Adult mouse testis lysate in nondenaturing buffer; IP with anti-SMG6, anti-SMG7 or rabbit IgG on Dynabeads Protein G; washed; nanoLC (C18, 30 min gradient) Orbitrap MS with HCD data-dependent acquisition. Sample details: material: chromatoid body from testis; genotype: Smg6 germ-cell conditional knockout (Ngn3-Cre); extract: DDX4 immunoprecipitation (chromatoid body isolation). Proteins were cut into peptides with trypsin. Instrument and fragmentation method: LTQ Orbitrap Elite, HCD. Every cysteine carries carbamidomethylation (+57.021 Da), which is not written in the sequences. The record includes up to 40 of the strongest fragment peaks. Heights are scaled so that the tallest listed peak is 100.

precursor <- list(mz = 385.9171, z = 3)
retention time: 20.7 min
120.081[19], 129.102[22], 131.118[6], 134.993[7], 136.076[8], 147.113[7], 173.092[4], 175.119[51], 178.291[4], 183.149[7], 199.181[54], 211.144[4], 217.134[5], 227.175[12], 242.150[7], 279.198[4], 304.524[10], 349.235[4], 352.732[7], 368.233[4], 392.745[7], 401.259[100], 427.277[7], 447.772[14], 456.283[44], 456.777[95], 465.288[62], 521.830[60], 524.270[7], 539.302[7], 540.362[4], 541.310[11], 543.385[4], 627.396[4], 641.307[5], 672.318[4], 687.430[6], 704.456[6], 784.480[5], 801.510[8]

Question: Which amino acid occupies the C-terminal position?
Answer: Arginine (R).

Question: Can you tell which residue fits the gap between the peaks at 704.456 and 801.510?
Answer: The gap amounts to 97.054; the matching residue is proline (P) at residue mass 97.053.

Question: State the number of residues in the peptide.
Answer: 9 residues long.

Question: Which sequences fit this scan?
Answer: LLQPFLLRR
Posterior probability: 99%
Close rivals: none close

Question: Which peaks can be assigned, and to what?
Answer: 120.081 imm. F; 175.119 y(1)+; 199.181 a(2)+; 227.175 b(2)+; 242.150 internal-LQ; 279.198 y(4)++; 352.732 y(5)++; 392.745 y(6)-NH3++; 401.259 y(6)++; 427.277 y(3)-NH3+; 456.777 y(7)-NH3++; 465.288 y(7)++; 521.830 y(8)++; 540.362 y(4)-NH3+; 627.396 internal-PFLLR; 687.430 y(5)-NH3+; 704.456 y(5)+; 784.480 y(6)-NH3+; 801.510 y(6)+

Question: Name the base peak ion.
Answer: The signal at m/z 401.259 corresponds to y(6)++, namely the last 6 residues (PFLLRR), charge 2+.

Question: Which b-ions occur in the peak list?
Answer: b2.

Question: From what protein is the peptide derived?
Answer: Chromodomain-helicase-DNA-binding protein 1-like (Chd1l, Q9CXF7), residues 247 to 255.